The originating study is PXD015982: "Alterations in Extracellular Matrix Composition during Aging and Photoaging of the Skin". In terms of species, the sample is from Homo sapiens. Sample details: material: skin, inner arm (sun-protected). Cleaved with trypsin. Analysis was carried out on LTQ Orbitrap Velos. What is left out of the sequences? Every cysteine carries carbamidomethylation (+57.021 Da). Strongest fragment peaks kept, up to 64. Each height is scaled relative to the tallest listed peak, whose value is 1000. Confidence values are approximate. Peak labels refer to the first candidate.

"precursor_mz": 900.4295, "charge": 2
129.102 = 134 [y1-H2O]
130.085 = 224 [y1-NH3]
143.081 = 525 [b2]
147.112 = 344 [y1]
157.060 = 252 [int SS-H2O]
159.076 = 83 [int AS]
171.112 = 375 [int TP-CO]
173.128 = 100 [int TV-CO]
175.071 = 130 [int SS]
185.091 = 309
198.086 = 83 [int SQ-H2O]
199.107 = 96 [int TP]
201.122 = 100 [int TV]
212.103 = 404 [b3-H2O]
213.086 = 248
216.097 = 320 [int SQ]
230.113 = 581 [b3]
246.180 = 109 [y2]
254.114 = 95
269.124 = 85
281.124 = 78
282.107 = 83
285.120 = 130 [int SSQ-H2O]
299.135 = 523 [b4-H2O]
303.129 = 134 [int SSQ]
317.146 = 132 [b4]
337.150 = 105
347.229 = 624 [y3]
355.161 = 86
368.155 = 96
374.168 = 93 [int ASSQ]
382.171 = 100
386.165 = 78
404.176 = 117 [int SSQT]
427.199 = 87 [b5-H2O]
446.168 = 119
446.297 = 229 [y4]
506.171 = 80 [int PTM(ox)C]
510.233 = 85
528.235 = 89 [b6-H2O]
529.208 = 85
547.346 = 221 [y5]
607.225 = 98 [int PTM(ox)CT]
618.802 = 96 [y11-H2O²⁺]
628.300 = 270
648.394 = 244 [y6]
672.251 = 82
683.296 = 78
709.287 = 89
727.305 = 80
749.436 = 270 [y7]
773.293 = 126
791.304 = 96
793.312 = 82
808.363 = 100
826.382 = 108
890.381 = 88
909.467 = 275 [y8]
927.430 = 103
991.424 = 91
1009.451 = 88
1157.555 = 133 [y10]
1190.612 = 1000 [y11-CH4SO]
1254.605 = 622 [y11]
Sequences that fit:
1. AASSQTPTM(ox)CTTTVTVK | 99%
Elemental formula: C72H126N20O29S2 | Calculated monoisotopic mass: 1798.8441 Da | Explained intensity: 74% | Bonds covered: 13 of 16